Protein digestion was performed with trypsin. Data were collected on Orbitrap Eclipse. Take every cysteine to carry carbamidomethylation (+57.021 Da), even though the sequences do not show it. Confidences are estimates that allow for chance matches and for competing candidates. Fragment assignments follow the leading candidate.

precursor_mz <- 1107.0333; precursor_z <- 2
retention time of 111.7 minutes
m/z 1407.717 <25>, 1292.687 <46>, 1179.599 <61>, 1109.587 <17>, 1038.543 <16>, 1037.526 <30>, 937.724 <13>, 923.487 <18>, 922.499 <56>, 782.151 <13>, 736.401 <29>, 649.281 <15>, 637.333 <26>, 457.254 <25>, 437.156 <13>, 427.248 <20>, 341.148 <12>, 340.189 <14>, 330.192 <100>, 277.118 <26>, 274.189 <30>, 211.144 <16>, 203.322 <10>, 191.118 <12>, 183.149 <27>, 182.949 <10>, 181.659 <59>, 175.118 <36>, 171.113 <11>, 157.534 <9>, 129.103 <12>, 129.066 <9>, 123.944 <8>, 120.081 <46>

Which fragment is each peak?
1179.60: y11, 922.50: y8, 120.08: imm F, 1292.69: y12, 175.12: y1, 1037.53: y9, 274.19: y2, 736.40: y6, 277.12: internal FE, 637.33: y5, 1407.72: y13, 171.11: b2

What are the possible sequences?
VAFECAQDLAADSVVYAEVR
Match probability: 99%

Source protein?
Adenosine deaminase (add, P63907), residues 87 to 106.

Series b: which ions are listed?
b2.

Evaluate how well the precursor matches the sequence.
The error is +2.3 ppm relative to the theoretical m/z of 1107.0308.